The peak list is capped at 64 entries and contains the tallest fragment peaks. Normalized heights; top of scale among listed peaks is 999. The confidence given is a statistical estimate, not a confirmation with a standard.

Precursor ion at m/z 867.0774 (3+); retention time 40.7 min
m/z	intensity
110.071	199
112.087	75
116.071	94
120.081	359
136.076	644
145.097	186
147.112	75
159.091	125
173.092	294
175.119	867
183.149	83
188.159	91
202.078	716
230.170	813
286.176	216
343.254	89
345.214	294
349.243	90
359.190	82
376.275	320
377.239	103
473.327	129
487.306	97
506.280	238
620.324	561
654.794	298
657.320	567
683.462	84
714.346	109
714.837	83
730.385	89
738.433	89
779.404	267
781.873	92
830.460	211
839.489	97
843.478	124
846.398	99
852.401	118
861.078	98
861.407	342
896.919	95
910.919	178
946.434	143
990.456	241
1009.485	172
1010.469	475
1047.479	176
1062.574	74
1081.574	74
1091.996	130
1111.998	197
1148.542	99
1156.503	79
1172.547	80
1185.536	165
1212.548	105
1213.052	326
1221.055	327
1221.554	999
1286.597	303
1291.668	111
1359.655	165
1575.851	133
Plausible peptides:
1) [TMT6plex]-FENPAFQVENYTEAQYLER with a sodium ion in place of a proton (+21.982 Da); the site is not settled 0.40
Observed mass: 2598.210 Da
Annotated peaks:
| m/z | ion |
|---|---|
| 175.119 | y1 |
| 779.404 | y6 |
| 1009.485 | y8 |
| 1172.547 | y9 |
| 1286.597 | y10 |
| 990.456 | y16²⁺ |
| 1047.479 | y17²⁺ |
| 1111.998 | y18²⁺ |
| 377.239 | b1 |
| 506.280 | b2 |
| 620.324 | b3 |
| 349.243 | a1 |
| 861.078 | parent-H2O³⁺ |
| 861.407 | parent-NH3³⁺ |
| 112.087 | Imm-R-NH3 |
| 120.081 | Imm-F |
| 136.076 | Imm-Y |
| 230.170 | intact tag |

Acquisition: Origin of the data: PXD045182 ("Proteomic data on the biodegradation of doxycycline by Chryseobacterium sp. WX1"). The biological material was derived from Chryseobacterium sp. P567. The sample: strain: WX1; material: cells; time: 24 h; medium: doxycycline degradation medium. Digestion: trypsin. Spectra from Orbitrap Exploris 480, fragmentation method HCD.